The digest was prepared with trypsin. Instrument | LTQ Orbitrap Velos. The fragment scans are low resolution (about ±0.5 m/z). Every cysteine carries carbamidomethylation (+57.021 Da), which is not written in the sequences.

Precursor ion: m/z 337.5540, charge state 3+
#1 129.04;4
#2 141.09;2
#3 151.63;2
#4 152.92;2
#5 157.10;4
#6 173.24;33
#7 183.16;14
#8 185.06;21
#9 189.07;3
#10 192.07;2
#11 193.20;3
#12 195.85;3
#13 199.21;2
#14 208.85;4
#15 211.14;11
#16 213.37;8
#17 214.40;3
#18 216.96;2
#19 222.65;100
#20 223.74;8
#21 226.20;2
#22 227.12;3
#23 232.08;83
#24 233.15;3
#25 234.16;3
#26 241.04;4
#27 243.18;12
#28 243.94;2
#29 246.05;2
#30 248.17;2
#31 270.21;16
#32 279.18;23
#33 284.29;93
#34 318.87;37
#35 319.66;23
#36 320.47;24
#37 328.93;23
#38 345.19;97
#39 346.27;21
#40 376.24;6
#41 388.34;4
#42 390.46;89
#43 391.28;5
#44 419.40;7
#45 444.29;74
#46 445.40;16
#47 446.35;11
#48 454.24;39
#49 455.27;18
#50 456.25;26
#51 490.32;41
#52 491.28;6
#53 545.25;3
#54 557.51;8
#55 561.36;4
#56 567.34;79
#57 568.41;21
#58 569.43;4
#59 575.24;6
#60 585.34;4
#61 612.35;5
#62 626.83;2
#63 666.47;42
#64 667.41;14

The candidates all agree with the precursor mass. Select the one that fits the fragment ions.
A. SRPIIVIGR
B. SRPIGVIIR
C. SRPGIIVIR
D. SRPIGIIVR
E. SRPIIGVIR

Option A.

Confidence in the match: near certain, 99%
Fragment ions: 232.08 [y2]; 345.19 [y3]; 173.24 [y3 2+]; 444.29 [y4]; 222.65 [y4 2+]; 279.18 [y5 2+]; 454.24 [b4]; 567.34 [b5]; 284.29 [b5 2+]; 666.47 [b6]; 390.46 [b7 2+]; 157.10 [y1-H2O]; 227.12 [b2-NH3]; 445.40 [y4 isotope]; 568.41 [b5 isotope]; 667.41 [b6 isotope]